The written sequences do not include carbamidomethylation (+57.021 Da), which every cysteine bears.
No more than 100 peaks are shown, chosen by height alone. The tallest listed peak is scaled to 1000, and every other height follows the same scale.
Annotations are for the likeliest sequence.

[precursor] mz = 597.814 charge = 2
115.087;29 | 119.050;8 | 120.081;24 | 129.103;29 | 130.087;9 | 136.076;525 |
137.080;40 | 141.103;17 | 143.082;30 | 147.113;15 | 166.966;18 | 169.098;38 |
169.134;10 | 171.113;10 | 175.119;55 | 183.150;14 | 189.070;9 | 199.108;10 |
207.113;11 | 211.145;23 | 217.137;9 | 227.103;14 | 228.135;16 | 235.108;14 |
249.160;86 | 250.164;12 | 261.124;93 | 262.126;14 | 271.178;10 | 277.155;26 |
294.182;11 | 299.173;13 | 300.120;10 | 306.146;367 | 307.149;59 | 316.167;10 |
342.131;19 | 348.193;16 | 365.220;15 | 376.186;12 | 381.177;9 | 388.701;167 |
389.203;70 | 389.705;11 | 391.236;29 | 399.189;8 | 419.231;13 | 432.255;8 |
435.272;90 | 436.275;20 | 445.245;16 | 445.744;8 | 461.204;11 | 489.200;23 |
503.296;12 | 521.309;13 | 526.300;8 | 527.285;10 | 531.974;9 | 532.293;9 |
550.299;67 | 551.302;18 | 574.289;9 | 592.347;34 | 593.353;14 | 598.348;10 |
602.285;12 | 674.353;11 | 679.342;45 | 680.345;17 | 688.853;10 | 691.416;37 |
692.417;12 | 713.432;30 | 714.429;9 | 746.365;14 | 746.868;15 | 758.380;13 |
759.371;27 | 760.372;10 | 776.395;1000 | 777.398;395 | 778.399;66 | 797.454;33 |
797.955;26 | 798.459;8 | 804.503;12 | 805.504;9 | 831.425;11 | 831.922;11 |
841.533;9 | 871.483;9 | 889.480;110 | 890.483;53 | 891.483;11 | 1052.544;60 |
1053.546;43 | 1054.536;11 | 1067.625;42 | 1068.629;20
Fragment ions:
ion	m/z
y1 +R	175.119
y3 +FI	435.272
y4 +D	550.299
y5 +E	679.342
y6 +P	776.395
y6²⁺	388.701
y7 +L	889.480
y7²⁺	445.245
y8 +Y	1052.544
b2 +AA	143.082
b3 +Y	306.146
b4 +L	419.231
y2-NH3	271.178
y4-H2O	532.293
y6-H2O	758.380
y6-NH3	759.371
a2	115.087
a4	391.236
internal LP-CO	183.150
internal PE-CO	199.108
internal AY-CO	207.113
internal LP	211.145
internal PE	227.103
internal AY	235.108
internal YL-CO	249.160
internal YL	277.155
internal PED	342.131
internal AYL	348.193
internal DFI	376.186
internal PEDF	489.200
internal PEDFI	602.285
immonium F	120.081
immonium Y	136.076
immonium Y+i	137.080
internal YL-CO+i	250.164
b3+i	307.149
y6²⁺+i	389.203
y6²⁺+2i	389.705
y3+i	436.275
y7²⁺+i	445.744
y4+i	551.302
y5+i	680.345
y6-NH3+i	760.372
y6+i	777.398
y6+2i	778.399
y7+i	890.483
y7+2i	891.483
y8+i	1053.546
Top hit: AAYLPEDFIR
P(correct): 0.99
Mods: none
Calculated mass: 1193.6081 Da
Matched intensity: 82%
Bond coverage: 7 of 9
Measured neutral mass: 1193.613 Da

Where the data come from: Biological source: Homo sapiens. Method used for fragmentation: HCD.